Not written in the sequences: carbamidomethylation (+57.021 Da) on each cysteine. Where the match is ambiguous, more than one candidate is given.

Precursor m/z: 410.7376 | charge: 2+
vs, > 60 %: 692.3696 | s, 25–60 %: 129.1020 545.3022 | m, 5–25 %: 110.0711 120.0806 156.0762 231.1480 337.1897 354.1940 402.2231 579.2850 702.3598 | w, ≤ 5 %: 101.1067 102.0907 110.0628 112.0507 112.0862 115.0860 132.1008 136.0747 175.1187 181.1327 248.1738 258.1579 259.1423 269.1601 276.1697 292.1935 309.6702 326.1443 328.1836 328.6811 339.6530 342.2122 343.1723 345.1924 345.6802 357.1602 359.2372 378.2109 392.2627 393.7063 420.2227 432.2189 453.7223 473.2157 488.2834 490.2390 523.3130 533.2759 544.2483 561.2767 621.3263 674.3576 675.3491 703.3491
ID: KFGERAL
Est. probability: 0.99
Formula: C37H61N11O10
Precursor error: +0.4 ppm
Intensity explained: 56%
Bonds covered: 6 of 6
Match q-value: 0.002
Protein's organism: Bos taurus
Precursor neutral mass: 819.461 Da
Peak assignments: 132.1008 (y1+), 359.2372 (y3+), 488.2834 (y4+), 545.3022 (y5+), 692.3696 (y6+), 276.1697 (b2+), 309.6702 (b5++), 345.1924 (b6++), 342.2122 (y3-NH3+), 674.3576 (y6-H2O+), 675.3491 (y6-NH3+), 258.1579 (b2-H2O+), 259.1423 (b2-NH3+), 101.1067 (a1+), 248.1738 (a2+), 402.2231 (precursor-NH3++), 343.1723 (GER internal), 490.2390 (FGER internal), 112.0862 (immonium R-NH3), 120.0806 (immonium F)

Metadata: Sampled organism(s): Homo sapiens. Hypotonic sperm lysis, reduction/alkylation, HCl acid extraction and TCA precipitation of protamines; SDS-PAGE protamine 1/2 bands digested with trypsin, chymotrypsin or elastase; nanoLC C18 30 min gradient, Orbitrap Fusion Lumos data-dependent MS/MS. Sample conditions: material: sperm; extract: acid-extracted protamines, gel bands of protamine 1 and 2. Enzymatic digestion was performed using chymotrypsin. MS used: Orbitrap Fusion Lumos.